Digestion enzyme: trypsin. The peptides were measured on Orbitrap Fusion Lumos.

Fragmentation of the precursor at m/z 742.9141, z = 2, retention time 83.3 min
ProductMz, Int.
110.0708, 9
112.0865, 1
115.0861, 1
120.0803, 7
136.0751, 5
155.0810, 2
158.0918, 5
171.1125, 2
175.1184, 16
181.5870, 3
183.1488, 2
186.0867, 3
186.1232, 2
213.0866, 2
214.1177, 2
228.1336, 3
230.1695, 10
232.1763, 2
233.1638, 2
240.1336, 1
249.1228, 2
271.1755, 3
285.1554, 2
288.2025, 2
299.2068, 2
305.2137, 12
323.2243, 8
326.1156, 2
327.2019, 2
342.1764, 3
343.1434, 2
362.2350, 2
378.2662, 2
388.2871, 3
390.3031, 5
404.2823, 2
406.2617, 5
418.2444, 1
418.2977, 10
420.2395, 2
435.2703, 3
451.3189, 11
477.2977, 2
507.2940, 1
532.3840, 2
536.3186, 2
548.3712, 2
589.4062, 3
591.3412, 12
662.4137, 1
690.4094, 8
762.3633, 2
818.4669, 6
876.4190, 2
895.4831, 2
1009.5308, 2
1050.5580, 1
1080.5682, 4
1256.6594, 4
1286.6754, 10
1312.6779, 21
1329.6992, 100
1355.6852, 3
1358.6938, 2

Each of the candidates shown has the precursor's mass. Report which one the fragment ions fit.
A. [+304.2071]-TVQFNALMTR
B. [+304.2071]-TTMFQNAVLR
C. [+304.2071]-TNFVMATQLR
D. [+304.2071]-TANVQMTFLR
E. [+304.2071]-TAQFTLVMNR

Best fit: D
b and y ions matched: 2 for A, 3 for B, 4 for C, 10 for D and 3 for E.

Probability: 0.99
Fragment matches:
y1: 175.1184
y2: 288.2025
y3: 435.2703
y4: 536.3186
b1: 406.2617
b2: 477.2977
b3: 591.3412
b4: 690.4094
b5: 818.4669
b7: 1050.5580
y1-17: 158.0918
y2-17: 271.1755
y3-17: 418.2444
a1: 378.2662
a4: 662.4137
internal ANV: 285.1554
internal NVQ: 342.1764
R-17 immonium: 112.0865
F immonium: 120.0803
tag ion: 305.2137